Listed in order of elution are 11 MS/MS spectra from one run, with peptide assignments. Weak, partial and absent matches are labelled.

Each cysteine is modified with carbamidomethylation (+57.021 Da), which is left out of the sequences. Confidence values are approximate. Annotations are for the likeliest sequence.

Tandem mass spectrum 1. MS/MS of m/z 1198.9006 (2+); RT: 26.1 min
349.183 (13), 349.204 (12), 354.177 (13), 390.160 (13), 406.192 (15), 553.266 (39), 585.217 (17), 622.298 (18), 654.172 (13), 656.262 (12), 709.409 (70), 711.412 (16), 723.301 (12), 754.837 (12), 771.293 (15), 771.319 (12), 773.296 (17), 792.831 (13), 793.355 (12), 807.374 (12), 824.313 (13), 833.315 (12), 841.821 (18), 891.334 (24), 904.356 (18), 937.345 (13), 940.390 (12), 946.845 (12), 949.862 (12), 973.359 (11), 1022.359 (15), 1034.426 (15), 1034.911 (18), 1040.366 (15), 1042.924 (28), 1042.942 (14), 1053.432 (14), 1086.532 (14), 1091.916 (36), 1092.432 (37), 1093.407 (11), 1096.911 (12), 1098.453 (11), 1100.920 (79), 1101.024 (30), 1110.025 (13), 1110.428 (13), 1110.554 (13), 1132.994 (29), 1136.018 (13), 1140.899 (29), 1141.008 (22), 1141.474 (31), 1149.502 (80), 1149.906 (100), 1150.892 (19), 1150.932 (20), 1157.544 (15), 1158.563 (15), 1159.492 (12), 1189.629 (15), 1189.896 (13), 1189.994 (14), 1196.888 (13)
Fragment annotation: y3+ = 349.183 | y5+ = 553.266 | b6+ = 656.262 | b7+ = 771.293 | y6-H3PO4+ = 622.298 | y8-H3PO4+ = 904.356 | precursor-H3PO4++ = 1149.906 | precursor-H2O++ = 1189.896
Assignment: DSTSQHDDDNIS[+79.9663]T[+79.9663]TS[+79.9663]GFSSR
Estimated probability: 30%
Next best: DSTSQHDDDNIS[+79.9663]TT[+79.9663]S[+79.9663]GFSSR (20%); DSTSQHDDDNIS[+79.9663]TT[+79.9663]SGFS[+79.9663]SR (5%); something unlisted (45%)
Precursor neutral mass: 2395.787 Da

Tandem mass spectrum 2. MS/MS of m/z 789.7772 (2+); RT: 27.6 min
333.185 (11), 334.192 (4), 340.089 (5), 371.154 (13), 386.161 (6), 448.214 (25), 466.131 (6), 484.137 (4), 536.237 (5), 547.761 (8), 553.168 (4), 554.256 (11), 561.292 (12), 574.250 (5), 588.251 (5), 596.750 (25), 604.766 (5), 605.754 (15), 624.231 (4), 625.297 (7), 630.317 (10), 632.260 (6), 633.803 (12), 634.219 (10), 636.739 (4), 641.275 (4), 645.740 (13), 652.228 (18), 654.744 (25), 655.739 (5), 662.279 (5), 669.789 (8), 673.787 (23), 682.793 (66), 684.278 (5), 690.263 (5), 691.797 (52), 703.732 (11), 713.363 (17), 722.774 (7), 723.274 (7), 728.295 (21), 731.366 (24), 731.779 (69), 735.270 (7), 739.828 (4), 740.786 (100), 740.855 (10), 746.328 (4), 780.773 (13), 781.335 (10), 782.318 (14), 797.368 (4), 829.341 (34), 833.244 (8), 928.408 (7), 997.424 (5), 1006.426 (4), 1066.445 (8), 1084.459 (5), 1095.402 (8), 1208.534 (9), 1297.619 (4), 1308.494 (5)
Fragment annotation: y3+ = 333.185 | y4+ = 448.214 | y5+ = 561.292 | y6+ = 728.295 | y7+ = 829.341 | y8+ = 928.408 | y9+ = 1095.402 | y12++ = 703.732 | b3+ = 340.089 | b5+ = 484.137 | y6-H3PO4+ = 630.317 | y7-H3PO4+ = 731.366 | y9-H3PO4+ = 997.424 | y10-H3PO4+ = 1084.459 | y12-H3PO4+ = 1308.494 | y12-H3PO4++ = 654.744 | y13-H3PO4++ = 690.263 | b5-H3PO4+ = 386.161 | b5-H2O+ = 466.131 | b6-H3PO4+ = 553.168 | b7-H3PO4+ = 652.228 | b8-H2O+ = 833.244 | precursor-H3PO4++ = 740.786 | precursor-H2O++ = 780.773
Assignment: TAS[+79.9663]GSS[+79.9663]VTS[+79.9663]LDGTR
Estimated probability: 90%
Theoretical neutral mass: 1577.5413 Da
Precursor mass error: -0.9 ppm
Intensity explained: 43%
Precursor neutral mass: 1577.540 Da
Residues the ladder does not order: T1-A2, G4-S5, G12-R14

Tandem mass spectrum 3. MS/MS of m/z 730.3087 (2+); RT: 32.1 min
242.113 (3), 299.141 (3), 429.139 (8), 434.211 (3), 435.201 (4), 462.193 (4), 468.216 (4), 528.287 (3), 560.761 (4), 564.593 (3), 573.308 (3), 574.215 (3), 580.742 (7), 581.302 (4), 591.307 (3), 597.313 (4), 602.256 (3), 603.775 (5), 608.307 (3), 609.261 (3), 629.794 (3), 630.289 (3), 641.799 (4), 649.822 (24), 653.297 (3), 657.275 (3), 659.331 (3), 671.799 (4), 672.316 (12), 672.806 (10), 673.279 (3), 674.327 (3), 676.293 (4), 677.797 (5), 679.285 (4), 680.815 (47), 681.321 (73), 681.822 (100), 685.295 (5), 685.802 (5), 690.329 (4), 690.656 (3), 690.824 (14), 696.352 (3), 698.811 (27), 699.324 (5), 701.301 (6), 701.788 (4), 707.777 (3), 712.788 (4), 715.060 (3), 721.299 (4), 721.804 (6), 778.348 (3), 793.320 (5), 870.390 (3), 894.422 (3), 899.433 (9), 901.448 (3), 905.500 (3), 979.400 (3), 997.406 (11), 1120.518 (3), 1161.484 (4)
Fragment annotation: y3+ = 429.139 | y5+ = 679.285 | y6+ = 793.320 | y8+ = 997.406 | y9++ = 580.742 | y10++ = 609.261 | y12++ = 701.301 | b3+ = 242.113 | b4+ = 299.141 | b5+ = 462.193 | y4-H3PO4+ = 468.216 | y5-H3PO4+ = 581.302 | y8-H3PO4+ = 899.433 | y8-H2O+ = 979.400 | y11-H3PO4++ = 603.775 | precursor-H3PO4++ = 680.815 | precursor-NH3++ = 721.299 | precursor-H3PO4++ M+1 = 681.321 | precursor-H3PO4++ M+2 = 681.822 | precursor-NH3++ M+1 = 721.804
Assignment: GPSGYGFNLHS[+79.9663]DK isolated at M+1
Estimated probability: 99%
Theoretical neutral mass: 1457.5977 Da
Intensity explained: 58%
Precursor neutral mass: 1458.603 Da (M+1 peak)
Residues the ladder does not order: P2-S3, G6-F7, L9-H10, S11-K13

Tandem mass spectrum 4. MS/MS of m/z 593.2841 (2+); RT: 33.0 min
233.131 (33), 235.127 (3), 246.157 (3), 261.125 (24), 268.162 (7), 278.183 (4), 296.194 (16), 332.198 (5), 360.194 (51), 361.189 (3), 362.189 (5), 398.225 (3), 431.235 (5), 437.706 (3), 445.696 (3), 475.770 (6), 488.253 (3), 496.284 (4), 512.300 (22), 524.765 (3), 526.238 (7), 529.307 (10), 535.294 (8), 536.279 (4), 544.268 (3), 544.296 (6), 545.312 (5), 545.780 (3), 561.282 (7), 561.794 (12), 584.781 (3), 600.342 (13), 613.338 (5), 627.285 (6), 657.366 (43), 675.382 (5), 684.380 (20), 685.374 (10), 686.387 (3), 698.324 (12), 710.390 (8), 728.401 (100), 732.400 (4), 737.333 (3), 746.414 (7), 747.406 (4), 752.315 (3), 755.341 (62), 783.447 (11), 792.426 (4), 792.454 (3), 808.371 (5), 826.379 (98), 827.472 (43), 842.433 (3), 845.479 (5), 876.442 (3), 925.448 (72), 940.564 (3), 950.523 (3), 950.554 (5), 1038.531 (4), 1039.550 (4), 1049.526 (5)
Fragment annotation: y2+ = 246.157 | y4+ = 526.238 | y5+ = 627.285 | y6+ = 698.324 | y7+ = 755.341 | y8+ = 826.379 | y9+ = 925.448 | y10+ = 1038.531 | b2+ = 261.125 | b3+ = 360.194 | b4+ = 431.235 | b5+ = 488.253 | y5-H3PO4+ = 529.307 | y6-H3PO4+ = 600.342 | y7-H3PO4+ = 657.366 | y7-H2O+ = 737.333 | y8-H3PO4+ = 728.401 | y8-H2O+ = 808.371 | y9-H3PO4+ = 827.472 | y10-H3PO4+ = 940.564 | b3-CH4SO+ = 296.194 | b9-H3PO4+ = 842.433 | a2+ = 233.131 | a3+ = 332.198 | precursor-H3PO4++ = 544.296
Assignment: M[+15.9949]LVAGATS[+79.9663]IAR
Estimated probability: 95%
Theoretical neutral mass: 1184.5625 Da
Precursor mass error: -7.4 ppm
Intensity explained: 74%
Precursor neutral mass: 1184.554 Da
Residues the ladder does not order: S8-I9, A10-R11

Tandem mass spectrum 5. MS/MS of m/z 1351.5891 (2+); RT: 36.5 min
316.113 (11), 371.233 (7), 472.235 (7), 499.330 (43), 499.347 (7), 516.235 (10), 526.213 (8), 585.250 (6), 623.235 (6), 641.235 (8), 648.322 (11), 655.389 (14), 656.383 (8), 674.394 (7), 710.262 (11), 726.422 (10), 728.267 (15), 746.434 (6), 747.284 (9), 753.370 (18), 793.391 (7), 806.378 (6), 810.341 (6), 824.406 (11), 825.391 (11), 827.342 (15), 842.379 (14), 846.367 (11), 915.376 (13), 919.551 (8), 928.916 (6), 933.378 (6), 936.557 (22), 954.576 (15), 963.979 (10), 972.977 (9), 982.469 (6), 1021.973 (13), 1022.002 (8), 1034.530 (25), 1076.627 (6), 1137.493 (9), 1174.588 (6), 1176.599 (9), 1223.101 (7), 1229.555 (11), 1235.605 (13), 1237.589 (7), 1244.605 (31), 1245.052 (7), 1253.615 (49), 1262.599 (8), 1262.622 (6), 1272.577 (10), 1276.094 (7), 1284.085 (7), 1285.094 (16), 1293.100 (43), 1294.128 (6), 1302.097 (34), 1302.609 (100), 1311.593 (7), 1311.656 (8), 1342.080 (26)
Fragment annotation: y4+ = 499.330 | y6+ = 753.370 | y7+ = 824.406 | y9+ = 1034.530 | y11+ = 1272.577 | y17++ = 928.916 | y19++ = 1021.973 | b3+ = 316.113 | y5-H2O+ = 648.322 | y6-H3PO4+ = 655.389 | y7-H3PO4+ = 726.422 | y7-H2O+ = 806.378 | y9-H3PO4+ = 936.557 | y11-H3PO4+ = 1174.588 | y12-H3PO4+ = 1311.656 | y19-H3PO4++ = 972.977 | y24-H3PO4++ = 1237.589 | b5-H2O+ = 526.213 | b6-H2O+ = 641.235 | b7-H2O+ = 728.267 | b8-H2O+ = 827.342 | precursor-H3PO4++ = 1302.097 | precursor-H2O++ = 1342.080 | precursor-H3PO4++ M+1 = 1302.609
Assignment: EDALDDSVSSSSVHAS[+79.9663]PLASS[+79.9663]PVRK isolated at M+1
Estimated probability: 90%
Theoretical neutral mass: 2700.1681 Da
Intensity explained: 50%
Precursor neutral mass: 2701.164 Da (M+1 peak)
Residues the ladder does not order: E1-A3, L4-D6, S7-V8, S9-H14, A15-S16, P17-L18, S20-S21, P22-K25

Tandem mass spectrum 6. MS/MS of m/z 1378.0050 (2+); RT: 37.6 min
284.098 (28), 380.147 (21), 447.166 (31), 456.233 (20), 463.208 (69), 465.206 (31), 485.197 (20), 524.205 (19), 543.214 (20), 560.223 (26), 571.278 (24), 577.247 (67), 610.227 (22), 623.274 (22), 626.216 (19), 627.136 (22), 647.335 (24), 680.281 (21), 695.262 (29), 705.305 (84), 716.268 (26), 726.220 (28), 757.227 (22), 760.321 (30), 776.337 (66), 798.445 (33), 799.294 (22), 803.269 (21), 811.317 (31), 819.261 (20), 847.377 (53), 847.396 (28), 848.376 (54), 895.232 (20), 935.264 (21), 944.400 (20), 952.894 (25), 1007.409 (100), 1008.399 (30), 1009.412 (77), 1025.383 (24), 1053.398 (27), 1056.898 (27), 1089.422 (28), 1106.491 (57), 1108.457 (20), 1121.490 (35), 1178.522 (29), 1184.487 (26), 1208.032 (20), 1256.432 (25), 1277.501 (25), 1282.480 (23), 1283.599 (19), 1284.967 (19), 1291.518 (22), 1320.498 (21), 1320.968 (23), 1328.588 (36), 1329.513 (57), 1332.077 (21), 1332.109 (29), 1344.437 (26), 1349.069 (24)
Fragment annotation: y3+ = 463.208 | y4+ = 577.247 | y5+ = 705.305 | y6+ = 776.337 | y7+ = 847.377 | y8+ = 1007.409 | y9+ = 1106.491 | y4-NH3+ = 560.223 | y19-H3PO4++ = 1053.398 | b3-H2O+ = 447.166 | y7+ M+1 = 848.376
Assignment: YDWSGAEES[+79.9663]DDENAVCAAQNCQR
Estimated probability: 65%
Next best: YDWS[+79.9663]GAEESDDENAVCAAQNCQR (20%)
Precursor neutral mass: 2753.995 Da

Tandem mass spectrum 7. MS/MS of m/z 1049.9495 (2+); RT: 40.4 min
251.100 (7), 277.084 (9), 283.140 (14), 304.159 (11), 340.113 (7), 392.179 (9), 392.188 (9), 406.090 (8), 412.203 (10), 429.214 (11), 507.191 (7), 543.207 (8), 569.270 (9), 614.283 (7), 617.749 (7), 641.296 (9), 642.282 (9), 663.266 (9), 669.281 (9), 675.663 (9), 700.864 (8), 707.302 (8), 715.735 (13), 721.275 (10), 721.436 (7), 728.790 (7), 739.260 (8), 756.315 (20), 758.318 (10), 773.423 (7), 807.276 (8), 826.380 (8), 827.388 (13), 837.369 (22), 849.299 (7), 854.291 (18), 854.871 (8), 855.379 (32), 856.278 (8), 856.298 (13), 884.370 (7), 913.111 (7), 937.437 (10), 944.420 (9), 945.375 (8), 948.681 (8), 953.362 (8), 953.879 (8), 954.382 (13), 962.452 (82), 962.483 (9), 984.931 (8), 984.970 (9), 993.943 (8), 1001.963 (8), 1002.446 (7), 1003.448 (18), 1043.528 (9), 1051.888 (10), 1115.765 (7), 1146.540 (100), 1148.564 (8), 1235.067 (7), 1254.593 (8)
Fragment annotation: y2+ = 304.159 | y8+ = 962.452 | y10+ = 1146.540 | b5+ = 429.214 | b7+ = 739.260 | b8+ = 854.291 | b9+ = 953.362 | b3-H2O+ = 283.140 | b7-H3PO4+ = 641.296 | b8-H3PO4+ = 756.315 | b9-H3PO4+ = 855.379 | int. YVE = 392.179
Assignment: NVSAGT[+79.9663]Q[+0.9840]DVPSPPSDYVER
Estimated probability: 40%
Next best: N[+0.9840]VSAGT[+79.9663]QDVPSPPSDYVER (5%); something unlisted (55%)
Precursor neutral mass: 2097.884 Da

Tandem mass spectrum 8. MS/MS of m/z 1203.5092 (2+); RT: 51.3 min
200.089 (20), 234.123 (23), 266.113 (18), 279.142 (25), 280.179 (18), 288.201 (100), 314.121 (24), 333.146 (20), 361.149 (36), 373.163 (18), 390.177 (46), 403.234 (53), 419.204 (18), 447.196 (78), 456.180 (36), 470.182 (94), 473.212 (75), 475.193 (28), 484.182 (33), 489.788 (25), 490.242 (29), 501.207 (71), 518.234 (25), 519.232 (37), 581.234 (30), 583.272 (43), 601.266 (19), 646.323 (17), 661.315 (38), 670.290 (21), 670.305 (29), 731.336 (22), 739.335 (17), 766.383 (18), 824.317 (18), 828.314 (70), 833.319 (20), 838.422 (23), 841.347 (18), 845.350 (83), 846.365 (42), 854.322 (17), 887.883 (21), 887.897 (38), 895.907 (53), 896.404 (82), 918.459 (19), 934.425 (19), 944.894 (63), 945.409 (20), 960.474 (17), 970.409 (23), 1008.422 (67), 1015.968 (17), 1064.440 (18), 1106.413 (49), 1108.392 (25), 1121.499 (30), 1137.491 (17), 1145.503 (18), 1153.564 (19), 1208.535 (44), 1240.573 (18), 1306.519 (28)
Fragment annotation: y2+ = 288.201 | y3+ = 403.234 | y5+ = 661.315 | y6+ = 828.314 | y8+ = 1106.413 | y10+ = 1306.519 | y16++ = 944.894 | b3+ = 390.177 | b4+ = 447.196 | b5+ = 518.234 | y8-H3PO4+ = 1008.422 | y9-H3PO4+ = 1121.499 | y10-H3PO4+ = 1208.535 | y16-H3PO4++ = 895.907 | y19-NH3++ = 1064.440 | y20-H2O++ = 1137.491 | b5-NH3+ = 501.207 | b9-NH3+ = 841.347 | a2+ = 234.123 | a4+ = 419.204 | a5+ = 490.242 | int. PGDAEL = 583.272 | y16-H3PO4++ M+1 = 896.404
Assignment: NFQGAPGDAELSLYDS[+79.9663]EEDIR
Estimated probability: 99%
Theoretical neutral mass: 2405.0060 Da
Precursor mass error: -0.9 ppm
Intensity explained: 48%
Precursor neutral mass: 2405.004 Da
Residues the ladder does not order: N1-Q3, P6-L11, S12-L13, Y14-D15, I20-R21

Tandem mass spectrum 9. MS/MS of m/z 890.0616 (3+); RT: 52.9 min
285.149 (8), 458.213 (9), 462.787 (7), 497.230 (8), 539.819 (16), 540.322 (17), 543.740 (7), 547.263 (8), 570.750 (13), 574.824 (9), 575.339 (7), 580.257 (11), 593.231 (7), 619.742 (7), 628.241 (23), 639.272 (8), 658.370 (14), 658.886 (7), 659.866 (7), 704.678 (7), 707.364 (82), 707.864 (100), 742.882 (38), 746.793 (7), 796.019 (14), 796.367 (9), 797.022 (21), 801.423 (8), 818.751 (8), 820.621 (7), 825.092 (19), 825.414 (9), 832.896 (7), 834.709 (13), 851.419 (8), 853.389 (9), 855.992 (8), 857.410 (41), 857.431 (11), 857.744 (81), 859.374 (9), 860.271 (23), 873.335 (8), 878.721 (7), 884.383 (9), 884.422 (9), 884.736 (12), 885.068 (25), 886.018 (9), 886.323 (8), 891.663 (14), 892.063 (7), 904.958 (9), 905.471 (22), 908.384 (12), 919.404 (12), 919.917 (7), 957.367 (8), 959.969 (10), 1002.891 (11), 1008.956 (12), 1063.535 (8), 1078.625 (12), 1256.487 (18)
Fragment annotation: y8++ = 462.787 | y10+ = 1078.625 | y10++ = 539.819 | y13++ = 707.364 | y14++ = 742.882 | y17++ = 904.958 | b8+ = 860.271 | b12++ = 628.241 | y13-H3PO4++ = 658.370 | y17-H3PO4++ = 855.992 | y20-H2O++ = 1063.535 | b11-H3PO4++ = 543.740 | b12-NH3++ = 619.742 | b15-H3PO4++ = 746.793 | precursor-H3PO4+++ = 857.410 | precursor-NH3+++ = 884.383 | y10++ M+1 = 540.322 | y13++ M+1 = 707.864 | precursor-H3PO4+++ M+1 = 857.744
Assignment: GSGRS[+79.9663]S[+79.9663]PAPNLAPAS[+79.9663]PGPAQLQLVR
Estimated probability: 20%
Next best: GS[+79.9663]GRSS[+79.9663]PAPNLAPAS[+79.9663]PGPAQLQLVR (15%); something unlisted (65%)
Precursor neutral mass: 2667.163 Da

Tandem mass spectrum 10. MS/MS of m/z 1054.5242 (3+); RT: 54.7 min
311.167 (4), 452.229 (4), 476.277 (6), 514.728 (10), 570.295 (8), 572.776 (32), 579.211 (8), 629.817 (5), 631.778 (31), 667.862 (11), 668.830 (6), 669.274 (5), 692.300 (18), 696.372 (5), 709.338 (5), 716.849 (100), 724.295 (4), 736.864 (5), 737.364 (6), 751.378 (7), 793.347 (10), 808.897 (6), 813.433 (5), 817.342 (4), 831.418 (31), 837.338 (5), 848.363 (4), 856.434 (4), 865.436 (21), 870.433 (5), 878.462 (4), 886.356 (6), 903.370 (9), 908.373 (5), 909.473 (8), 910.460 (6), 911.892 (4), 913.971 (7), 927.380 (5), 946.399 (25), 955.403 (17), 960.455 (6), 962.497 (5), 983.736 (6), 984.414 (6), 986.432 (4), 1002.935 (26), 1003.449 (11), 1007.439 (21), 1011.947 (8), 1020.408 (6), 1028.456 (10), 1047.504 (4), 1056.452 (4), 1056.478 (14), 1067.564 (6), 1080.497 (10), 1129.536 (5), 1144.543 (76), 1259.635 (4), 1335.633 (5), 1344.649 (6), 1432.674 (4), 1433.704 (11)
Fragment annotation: y6+ = 570.295 | y10+ = 1028.456 | y10++ = 514.728 | y14+ = 1432.674 | y14++ = 716.849 | y17++ = 878.462 | b13+ = 1335.633 | b16++ = 808.897 | b17++ = 865.436 | b18++ = 913.971 | b19++ = 962.497 | b21++ = 1067.564 | y14-H3PO4++ = 667.862 | b17-H2O++ = 856.434
Assignment: LSPDPEERPGAEGAPLLPPPLPPPS[+79.9663]PPGSGR
Estimated probability: 85%
Next best: something unlisted (15%)
Theoretical neutral mass: 3160.5594 Da
Precursor mass error: -2.7 ppm
Intensity explained: 28%
Precursor neutral mass: 3160.551 Da
Residues the ladder does not order: L1-G13, P15-L16, P20-L21, P22-S25, P26-R31

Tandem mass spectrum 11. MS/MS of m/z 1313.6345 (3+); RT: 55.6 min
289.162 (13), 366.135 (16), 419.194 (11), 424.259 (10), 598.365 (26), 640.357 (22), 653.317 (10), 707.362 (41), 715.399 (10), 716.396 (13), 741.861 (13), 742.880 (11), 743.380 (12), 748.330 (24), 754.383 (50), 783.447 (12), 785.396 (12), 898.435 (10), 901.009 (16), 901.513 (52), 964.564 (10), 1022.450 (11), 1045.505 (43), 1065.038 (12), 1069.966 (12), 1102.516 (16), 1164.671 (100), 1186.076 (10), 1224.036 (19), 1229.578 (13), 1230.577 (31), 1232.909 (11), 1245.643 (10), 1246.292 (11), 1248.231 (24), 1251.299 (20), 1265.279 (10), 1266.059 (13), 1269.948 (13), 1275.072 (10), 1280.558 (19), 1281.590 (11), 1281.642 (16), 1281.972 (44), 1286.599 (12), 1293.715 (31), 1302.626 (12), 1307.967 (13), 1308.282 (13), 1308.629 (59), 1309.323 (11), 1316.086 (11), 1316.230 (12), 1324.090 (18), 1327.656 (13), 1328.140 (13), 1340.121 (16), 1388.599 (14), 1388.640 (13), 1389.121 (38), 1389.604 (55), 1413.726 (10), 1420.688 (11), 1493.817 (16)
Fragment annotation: y7+ = 715.399 | y11+ = 1164.671 | y12+ = 1293.715 | y14+ = 1493.817 | y17++ = 901.009 | b4+ = 424.259 | b21++ = 1069.966 | precursor-NH3+++ = 1307.967
Assignment: RGPLSQNGSFGPS[+79.9663]PVSGGECSPPLTVEPPVRPLSATLN
Estimated probability: 20%
Next best: RGPLSQNGSFGPSPVSGGECS[+79.9663]PPLTVEPPVRPLSATLN (20%); RGPLSQNGS[+79.9663]FGPSPVSGGECSPPLTVEPPVRPLSATLN (5%); something unlisted (55%)
Precursor neutral mass: 3937.882 Da

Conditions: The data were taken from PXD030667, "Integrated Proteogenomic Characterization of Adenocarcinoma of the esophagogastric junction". Sample source (organism): Homo sapiens. Proteolysis: trypsin. The instrument used was autoflex.